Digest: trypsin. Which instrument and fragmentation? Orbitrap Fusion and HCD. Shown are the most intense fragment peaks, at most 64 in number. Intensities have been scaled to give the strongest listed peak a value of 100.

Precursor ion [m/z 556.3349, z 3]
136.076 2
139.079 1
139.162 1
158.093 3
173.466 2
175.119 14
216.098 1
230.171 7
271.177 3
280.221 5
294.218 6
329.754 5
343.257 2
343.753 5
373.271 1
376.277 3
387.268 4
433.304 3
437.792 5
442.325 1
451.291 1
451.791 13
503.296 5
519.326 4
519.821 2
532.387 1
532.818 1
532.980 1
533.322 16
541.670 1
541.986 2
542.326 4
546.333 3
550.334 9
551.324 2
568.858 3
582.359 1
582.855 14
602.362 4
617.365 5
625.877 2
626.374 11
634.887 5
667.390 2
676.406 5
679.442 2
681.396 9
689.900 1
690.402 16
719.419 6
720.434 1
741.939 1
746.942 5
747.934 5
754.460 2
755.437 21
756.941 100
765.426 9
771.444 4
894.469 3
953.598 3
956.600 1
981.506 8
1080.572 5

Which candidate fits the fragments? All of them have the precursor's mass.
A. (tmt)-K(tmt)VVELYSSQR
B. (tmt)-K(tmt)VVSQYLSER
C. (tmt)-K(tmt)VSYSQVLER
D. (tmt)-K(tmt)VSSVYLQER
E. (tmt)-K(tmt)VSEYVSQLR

The answer is (tmt)-K(tmt)VSEYVSQLR, option E.

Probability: 99%
Ion assignments: 175.119 y1 | 503.296 y4 | 602.362 y5 | 765.426 y6 | 894.469 y7 | 981.506 y8 | 1080.572 y9 | 294.218 b1++ | 343.753 b2++ | 387.268 b3++ | 451.791 b4++ | 533.322 b5++ | 582.855 b6++ | 626.374 b7++ | 690.402 b8++ | 746.942 b9++ | 158.093 y1-NH3 | 271.177 y2-NH3 | 617.365 b7-H2O++ | 681.396 b8-H2O++ | 550.334 precursor-H2O+++ | 216.098 internal-SQ | 136.076 imm. Y | 230.171 tag ion